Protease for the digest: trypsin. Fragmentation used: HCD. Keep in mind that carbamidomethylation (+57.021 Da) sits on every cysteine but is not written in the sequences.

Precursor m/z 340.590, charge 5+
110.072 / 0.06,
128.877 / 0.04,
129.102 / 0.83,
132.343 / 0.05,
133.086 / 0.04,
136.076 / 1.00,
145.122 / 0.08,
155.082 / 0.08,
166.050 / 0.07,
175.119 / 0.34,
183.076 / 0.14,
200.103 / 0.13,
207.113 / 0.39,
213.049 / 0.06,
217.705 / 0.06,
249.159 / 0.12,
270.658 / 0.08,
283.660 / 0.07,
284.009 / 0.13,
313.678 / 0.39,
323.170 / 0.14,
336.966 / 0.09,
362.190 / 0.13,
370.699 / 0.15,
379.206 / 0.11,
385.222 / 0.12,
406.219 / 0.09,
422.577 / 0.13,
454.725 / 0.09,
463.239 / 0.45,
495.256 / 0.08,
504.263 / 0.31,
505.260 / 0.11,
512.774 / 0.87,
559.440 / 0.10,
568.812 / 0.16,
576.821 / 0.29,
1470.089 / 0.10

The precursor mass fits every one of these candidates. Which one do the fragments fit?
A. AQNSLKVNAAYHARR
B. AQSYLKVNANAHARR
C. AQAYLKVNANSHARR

C fits best. Count the b and y ions that match: 2 for A, 2 for B and 9 for C.

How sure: 0.99
Ions assigned: {"immonium H": 110.072, "immonium Y": 136.076, "y1": 175.119, "b2-NH3": 183.076, "b2": 200.103, "y5²⁺": 313.678, "y6-NH3²⁺": 362.190, "y6²⁺": 370.699, "y7²⁺": 406.219, "y11³⁺": 422.577, "y8-NH3²⁺": 454.725, "y8²⁺": 463.239, "y9-NH3²⁺": 504.263, "y9²⁺": 512.774, "y10²⁺": 576.821}